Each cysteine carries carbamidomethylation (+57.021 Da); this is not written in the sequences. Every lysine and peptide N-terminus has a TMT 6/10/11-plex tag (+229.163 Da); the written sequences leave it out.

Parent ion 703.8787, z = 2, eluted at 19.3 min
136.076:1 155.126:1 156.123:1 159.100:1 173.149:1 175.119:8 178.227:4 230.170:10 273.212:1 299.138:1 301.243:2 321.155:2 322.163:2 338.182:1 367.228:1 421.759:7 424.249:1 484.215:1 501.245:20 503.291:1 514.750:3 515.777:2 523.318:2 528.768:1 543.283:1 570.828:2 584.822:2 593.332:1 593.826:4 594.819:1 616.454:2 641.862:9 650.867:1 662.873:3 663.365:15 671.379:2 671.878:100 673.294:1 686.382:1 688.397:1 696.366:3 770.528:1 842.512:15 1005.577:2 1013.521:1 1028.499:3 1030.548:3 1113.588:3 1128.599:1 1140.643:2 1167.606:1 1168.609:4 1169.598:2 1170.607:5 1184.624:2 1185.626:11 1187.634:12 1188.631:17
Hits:
* M[Oxidation]KGDYYR, probability 90%
Chemical formula: C57[13C]8H101N13[15N]2O17S
Theoretical neutral mass: 1405.7430 Da
Precursor error: -0.1 ppm
Intensity explained: 53%
Bonds covered: 5 of 6
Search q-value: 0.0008
Measured neutral mass: 1405.743 Da
Order not fixed by the main ion series: G3-D4
Peak identities: 175.119 = y1; 338.182 = y2; 501.245 = y3; 673.294 = y5; 1030.548 = y6; 515.777 = y6(2+); 321.155 = y2-NH3; 484.215 = y3-NH3; 1013.521 = y6-NH3; 842.512 = b4-CH4SO; 1005.577 = b5-CH4SO; 671.878 = precursor-CH4SO(2+); 136.076 = imm(Y); 230.170 = whole tag

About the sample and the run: The material is from Rattus norvegicus. Thermal proteome profiling is applied to tissues from animals dosed with the histone deacetylase inhibitor panobinostat, and to whole blood, to map proteome-wide thermal stability and organ-specific target and off-target engagement. Samples heated across a temperature range are multiplexed with TMT10 labels, so each run holds several temperature points. The peptides come from proteins digested with trypsin. The peptide ions were fragmented by HCD; the mass spectrometer was Q Exactive.